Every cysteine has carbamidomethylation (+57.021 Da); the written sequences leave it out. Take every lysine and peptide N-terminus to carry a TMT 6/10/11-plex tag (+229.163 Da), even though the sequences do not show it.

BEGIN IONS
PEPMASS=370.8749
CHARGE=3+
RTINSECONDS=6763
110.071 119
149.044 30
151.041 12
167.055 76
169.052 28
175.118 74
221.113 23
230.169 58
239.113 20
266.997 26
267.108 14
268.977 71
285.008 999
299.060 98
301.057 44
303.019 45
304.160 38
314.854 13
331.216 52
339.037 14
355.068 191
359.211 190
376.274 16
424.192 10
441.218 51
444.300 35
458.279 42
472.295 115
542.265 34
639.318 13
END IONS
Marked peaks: 175.118 = y1+, 304.160 = y2+, 441.218 = y3+, 221.113 = y3++, 542.265 = y4+, 639.318 = y5+, 359.211 = b1+, 472.295 = b2+, 424.192 = y3-NH3+, 331.216 = a1+, 444.300 = a2+, 110.071 = Imm-H, 230.169 = tag ion
Peptide matches:
* ELPTHER, near certain, 99%
PTMs: only the fixed ones | Theoretical neutral mass: 1109.6032 Da | Error: -0.3 ppm | Intensity explained: 32% | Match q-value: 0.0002 | Protein match: Uncharacterized protein (CHLRE_13g573500v5, A8HSW0) | Organism: Chlamydomonas reinhardtii | Measured neutral mass: 1109.603 Da | Residues the ladder does not order: none

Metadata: The sample was obtained from Chlamydomonas reinhardtii. Sample details: method: TMT 6-plex, Q Exactive Plus. Digestion protease: trypsin. Frag. method: HCD.